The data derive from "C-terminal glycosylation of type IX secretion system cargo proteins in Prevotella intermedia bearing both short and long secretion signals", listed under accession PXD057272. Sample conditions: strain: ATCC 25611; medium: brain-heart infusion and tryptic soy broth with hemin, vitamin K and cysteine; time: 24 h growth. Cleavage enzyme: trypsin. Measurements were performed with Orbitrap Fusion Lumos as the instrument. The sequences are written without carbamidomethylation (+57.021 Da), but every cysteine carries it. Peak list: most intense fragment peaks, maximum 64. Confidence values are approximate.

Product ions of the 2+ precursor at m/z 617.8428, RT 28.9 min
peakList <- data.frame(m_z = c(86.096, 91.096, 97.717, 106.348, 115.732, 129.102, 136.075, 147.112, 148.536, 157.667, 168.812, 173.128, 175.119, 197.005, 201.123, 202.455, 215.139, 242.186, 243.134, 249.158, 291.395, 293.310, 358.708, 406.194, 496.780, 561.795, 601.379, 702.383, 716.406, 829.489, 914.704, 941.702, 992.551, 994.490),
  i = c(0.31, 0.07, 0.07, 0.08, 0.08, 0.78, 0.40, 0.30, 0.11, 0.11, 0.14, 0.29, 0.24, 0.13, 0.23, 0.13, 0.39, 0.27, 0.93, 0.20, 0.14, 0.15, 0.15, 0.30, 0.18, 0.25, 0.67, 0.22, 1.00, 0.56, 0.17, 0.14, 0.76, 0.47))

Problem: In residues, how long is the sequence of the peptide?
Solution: 10 residues long.

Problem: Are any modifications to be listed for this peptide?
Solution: No modifications to list.

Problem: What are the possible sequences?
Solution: IEYIDNALKR
How sure: confident

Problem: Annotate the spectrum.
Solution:
ion	m/z
y1	175.119
y5	601.379
y6	716.406
y6^2+	358.708
y7	829.489
y8	992.551
y8^2+	496.780
b2	243.134
b3	406.194
a2	215.139
int LK	242.186
L/I immonium	86.096
Y immonium	136.075